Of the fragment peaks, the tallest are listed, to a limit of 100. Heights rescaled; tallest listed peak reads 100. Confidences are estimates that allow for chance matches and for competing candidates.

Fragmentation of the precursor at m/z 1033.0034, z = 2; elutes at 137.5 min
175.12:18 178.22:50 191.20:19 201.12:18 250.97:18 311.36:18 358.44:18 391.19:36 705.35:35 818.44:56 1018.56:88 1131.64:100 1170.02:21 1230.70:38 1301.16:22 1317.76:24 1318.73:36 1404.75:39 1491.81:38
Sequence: DSENQSSSVLSLLQSVSER 99%
Calculated monoisotopic mass: 2063.9971 Da; Error: -2.4 ppm; Source protein: Very large A-kinase anchor protein (CRYBG3, Q68DQ2); Protein positions: 2115-2133; Precursor neutral mass: 2063.992 Da; Stretches of unproven order: D1-Q5, S11-L12, Q14-V16, S17-E18
Fragment matches:
  175.12 y1
  201.12 int. LS
  391.19 y3
  705.35 y6
  818.44 y7
  1018.56 y9
  1131.64 y10
  1230.70 y11
  1317.76 y12
  1404.75 y13
  1491.81 y14

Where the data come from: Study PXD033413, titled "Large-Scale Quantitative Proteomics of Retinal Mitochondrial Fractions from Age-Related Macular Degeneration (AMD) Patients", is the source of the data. Sampled organism(s): Homo sapiens. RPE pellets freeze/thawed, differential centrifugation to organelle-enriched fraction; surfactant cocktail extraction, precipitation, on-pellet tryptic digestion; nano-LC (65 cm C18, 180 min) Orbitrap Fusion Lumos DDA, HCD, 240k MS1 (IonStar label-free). Proteolysis was carried out with trypsin. The peptides were measured on Orbitrap Fusion Lumos.